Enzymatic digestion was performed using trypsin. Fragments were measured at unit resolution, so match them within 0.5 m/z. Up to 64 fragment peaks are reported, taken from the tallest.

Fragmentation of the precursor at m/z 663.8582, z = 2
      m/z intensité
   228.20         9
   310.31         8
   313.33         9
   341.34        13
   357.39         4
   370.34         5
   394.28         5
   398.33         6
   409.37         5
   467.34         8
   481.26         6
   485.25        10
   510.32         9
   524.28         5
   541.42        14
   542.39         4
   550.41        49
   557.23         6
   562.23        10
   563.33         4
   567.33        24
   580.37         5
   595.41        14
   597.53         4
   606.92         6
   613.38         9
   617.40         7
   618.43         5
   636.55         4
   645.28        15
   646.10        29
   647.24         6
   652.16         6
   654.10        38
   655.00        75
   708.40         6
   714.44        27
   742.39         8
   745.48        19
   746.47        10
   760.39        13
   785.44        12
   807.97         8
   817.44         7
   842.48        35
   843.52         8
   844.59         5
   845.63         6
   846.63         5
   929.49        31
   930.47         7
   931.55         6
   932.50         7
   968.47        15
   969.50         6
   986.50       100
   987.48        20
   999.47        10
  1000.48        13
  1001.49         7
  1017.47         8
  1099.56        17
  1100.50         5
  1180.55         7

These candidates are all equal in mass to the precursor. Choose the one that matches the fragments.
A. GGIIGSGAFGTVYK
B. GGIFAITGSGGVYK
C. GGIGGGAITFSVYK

Candidate A, GGIIGSGAFGTVYK.

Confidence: very strong, 99%
Assigned peaks: 310.31: y2+; 409.37: y3+; 510.32: y4+; 567.33: y5+; 714.44: y6+; 785.44: y7+; 842.48: y8+; 929.49: y9+; 986.50: y10+; 1099.56: y11+; 550.41: y11++; 606.92: y12++; 228.20: b3+; 341.34: b4+; 398.33: b5+; 485.25: b6+; 613.38: b8+; 760.39: b9+; 817.44: b10+; 1017.47: b12+; 1180.55: b13+; 968.47: y10-H2O+; 541.42: y11-H2O++; 467.34: b6-H2O+; 524.28: b7-H2O+; 595.41: b8-H2O+; 742.39: b9-H2O+; 999.47: b12-H2O+; 313.33: a4+; 370.34: a5+; 655.00: prec-H2O++; 843.52: y8+ isotope; 930.47: y9+ isotope; 987.48: y10+ isotope; 1100.50: y11+ isotope